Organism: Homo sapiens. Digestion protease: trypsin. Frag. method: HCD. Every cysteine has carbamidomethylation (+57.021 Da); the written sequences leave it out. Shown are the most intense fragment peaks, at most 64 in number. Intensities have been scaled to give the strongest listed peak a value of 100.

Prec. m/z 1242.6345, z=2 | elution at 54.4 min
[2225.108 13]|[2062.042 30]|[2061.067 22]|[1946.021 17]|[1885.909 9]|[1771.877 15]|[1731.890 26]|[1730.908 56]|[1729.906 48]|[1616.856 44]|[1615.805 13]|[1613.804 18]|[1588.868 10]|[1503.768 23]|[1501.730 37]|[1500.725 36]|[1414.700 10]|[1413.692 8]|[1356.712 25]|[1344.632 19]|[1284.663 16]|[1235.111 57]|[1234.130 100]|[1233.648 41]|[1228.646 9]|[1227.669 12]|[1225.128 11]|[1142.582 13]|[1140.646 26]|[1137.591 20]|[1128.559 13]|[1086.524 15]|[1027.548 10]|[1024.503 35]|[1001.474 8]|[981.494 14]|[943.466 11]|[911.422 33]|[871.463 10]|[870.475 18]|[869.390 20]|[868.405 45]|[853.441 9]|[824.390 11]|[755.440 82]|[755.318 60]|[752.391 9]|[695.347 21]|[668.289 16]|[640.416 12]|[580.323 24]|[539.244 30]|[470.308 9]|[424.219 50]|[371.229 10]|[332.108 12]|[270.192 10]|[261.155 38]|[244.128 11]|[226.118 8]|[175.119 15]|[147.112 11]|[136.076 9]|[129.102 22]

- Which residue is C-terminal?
  K (lysine).

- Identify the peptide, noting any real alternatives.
  1. RLSIGLDNGTISEFILSEDYNK	0.99

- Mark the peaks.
  1234.130 [precursor-NH3^2+] | 755.440 [b7] | 755.318 [y6] | 424.219 [y3] | 868.405 [y7] | 1616.856 [b15] | 261.155 [y2] | 539.244 [y4] | 1140.646 [b11] | 1356.712 [b13] | 1503.768 [b14] | 129.102 [y1-H2O] | 2061.067 [b19] | 1344.632 [y11] | 1946.021 [b18] | 668.289 [y5] | 981.494 [y8] | 1615.805 [y14] | 1128.559 [y9] | 332.108 [SED internal] | 1227.669 [b12] | 640.416 [b6] | 244.128 [y2-NH3] | 147.112 [y1] | 1588.868 [a15] | 270.192 [b2] | 1027.548 [b10] | 371.229 [LSIG internal] | 752.391 [b14^2+] | 136.076 [Imm-Y] | 470.308 [b4]

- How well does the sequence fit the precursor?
  The computed m/z is 1242.6345; the error is therefore 0.0 ppm.

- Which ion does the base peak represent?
  The peak at m/z 1234.130 is precursor-NH3^2+: the whole peptide after loss of ammonia.

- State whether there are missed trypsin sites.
  The chain stayed uncut after R1, which makes 1.